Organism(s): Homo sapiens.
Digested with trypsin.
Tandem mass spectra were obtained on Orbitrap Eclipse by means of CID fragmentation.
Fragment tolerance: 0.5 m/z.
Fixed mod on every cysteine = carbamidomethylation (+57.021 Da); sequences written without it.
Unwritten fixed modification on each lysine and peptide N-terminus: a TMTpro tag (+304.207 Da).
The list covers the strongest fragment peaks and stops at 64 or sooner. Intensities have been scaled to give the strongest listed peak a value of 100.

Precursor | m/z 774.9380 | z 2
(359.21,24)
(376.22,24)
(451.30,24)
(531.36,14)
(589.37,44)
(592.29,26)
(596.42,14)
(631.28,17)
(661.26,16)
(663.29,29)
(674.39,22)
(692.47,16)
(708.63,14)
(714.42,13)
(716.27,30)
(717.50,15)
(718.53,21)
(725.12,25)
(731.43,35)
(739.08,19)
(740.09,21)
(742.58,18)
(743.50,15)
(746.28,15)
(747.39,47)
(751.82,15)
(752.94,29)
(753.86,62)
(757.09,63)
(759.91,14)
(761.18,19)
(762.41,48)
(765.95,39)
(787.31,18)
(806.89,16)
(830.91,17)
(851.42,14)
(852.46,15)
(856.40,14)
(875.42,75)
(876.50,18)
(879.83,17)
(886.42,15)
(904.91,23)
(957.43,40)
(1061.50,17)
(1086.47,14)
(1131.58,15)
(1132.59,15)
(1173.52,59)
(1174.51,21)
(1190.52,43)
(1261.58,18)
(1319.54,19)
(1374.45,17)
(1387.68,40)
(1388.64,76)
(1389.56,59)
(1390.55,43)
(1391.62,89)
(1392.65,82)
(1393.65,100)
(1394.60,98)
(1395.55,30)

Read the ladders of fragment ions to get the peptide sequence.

The precursor m/z of 774.9380 at charge 2+ translates to a neutral mass of 1547.861 Da.

y series, C-terminal end first, starting from the mass of water plus a proton (19.018):
y(n) 359.21: +340.19 = an open gap
y(n) 674.39: +315.18 = possibly E + W
y(n) 787.31: +112.92 = L/I
y(n) 886.42: +99.11 = V
y(n) 957.43: +71.01 = A
y(n) 1086.47: +129.04 = E
y(n) 1173.52: +87.05 = S
Delta (MH+ - last y): 375.35 = A with the terminal +304.21

The b ions, taken from the N-terminus, build up from a proton (1.007):
b1 376.22: +375.21 = A with the terminal +304.21
b3 592.29: +216.07 = possibly D + T, or E + S
b4 663.29: +71.00 = A
b5 762.41: +99.12 = V
b6 875.42: +113.01 = L/I
b7 1061.50: +186.08 = W
b8 1190.52: +129.02 = E
b9 1261.58: +71.06 = A
Going from the last b ion to the whole peptide (MH+ minus water): 269.28 = possibly L/I + R

Together the steps give ASEAVLWEA[gap 269.28], with each open stretch written as its mass. Read L as L or I.

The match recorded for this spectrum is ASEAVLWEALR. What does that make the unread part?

The gap of 269.28 is LR, calculated 269.185.
Whole peptide: calculated 1547.863 Da, measured 1547.861.

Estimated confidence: confident, 99%
Fragment assignments:
359.21	y3
674.39	y5
787.31	y6
886.42	y7
957.43	y8
1086.47	y9
1173.52	y10
376.22	b1
592.29	b3
663.29	b4
762.41	b5
875.42	b6
1061.50	b7
1190.52	b8
1261.58	b9
765.95	precursor-H2O^2+
876.50	b6 M+1
1174.51	y10 M+1